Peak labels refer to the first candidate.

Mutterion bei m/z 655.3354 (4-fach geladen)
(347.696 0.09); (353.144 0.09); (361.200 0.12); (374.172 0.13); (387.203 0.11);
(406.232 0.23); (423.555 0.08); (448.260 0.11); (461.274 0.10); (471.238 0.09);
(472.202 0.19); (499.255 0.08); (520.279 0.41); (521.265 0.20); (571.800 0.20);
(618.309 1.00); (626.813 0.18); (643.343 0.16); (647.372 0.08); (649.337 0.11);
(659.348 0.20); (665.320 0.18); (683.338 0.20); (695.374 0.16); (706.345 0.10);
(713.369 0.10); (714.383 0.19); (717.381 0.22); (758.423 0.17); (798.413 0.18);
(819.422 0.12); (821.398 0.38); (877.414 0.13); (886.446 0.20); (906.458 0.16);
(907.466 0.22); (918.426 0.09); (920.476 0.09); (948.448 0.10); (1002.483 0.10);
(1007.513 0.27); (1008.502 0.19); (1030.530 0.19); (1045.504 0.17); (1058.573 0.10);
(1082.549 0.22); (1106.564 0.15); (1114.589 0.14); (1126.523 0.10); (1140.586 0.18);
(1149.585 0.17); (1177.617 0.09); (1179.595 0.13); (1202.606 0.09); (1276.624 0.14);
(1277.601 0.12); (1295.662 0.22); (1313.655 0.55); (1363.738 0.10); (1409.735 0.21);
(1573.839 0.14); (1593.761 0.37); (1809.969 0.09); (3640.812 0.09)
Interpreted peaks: y4 (406.232); y5 +D (521.265); y6 +P (618.309); y7 +V (717.381); y8 +C[Carbamidomethyl] (877.414); y9 +A (948.448); y10 +P (1045.504); b13 (1573.839); b3-H2O (361.200); b6-NH3 (695.374); b6-H2O^2 (347.696); b11-H2O (1295.662); b12-NH3 (1409.735)
Best candidate: QLHHPVIYSTHIFPAC[Carbamidomethyl]VPDGTTK, 0.90
Mods: carbamidomethylation on C16 | Formula: C119H180N32O33S | Error: +0.5 ppm | Organism: Mus musculus | Termini: one end was not made by the enzyme

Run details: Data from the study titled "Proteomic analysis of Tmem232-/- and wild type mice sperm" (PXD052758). Sample from Mus musculus. Recorded for this sample: material: sperm from caudal epididymis; time: 8 weeks old; multiplexed genotypes: Tmem232 knockout and wild type. The protein sample was treated with trypsin for digestion. Source instrument: timsTOF Pro. Fragment peaks have been charge-reduced to 1+ wherever their charge could be determined.